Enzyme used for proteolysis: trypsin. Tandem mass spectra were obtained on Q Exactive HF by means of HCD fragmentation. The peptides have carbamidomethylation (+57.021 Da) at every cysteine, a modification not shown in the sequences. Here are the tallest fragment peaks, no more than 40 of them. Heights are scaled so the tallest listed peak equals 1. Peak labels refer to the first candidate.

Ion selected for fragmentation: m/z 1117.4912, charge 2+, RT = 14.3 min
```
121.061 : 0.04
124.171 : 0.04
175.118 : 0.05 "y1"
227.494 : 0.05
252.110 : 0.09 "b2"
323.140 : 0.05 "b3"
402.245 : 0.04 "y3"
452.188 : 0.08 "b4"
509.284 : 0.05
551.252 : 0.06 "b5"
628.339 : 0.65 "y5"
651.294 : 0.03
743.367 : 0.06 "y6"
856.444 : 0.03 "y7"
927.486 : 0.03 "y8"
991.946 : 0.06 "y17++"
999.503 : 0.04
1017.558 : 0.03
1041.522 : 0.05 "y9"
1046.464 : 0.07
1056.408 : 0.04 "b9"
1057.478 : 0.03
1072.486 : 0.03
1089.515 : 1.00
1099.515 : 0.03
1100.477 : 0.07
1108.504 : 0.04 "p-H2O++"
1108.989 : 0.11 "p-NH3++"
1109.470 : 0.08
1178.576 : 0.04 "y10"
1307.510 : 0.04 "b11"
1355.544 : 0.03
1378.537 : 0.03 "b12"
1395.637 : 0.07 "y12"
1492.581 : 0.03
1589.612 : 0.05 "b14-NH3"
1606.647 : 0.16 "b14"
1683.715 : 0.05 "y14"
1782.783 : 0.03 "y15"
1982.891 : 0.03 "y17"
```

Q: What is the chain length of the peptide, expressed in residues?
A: Length: 19 residues.

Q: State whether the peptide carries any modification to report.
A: No modifications to list.

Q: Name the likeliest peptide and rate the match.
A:
- NHAEVCQGCHNAIDPEVQR, probability 0.99

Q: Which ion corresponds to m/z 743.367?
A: That's y6 at m/z 743.367, in other words the last 6 residues (DPEVQR), charge 1+.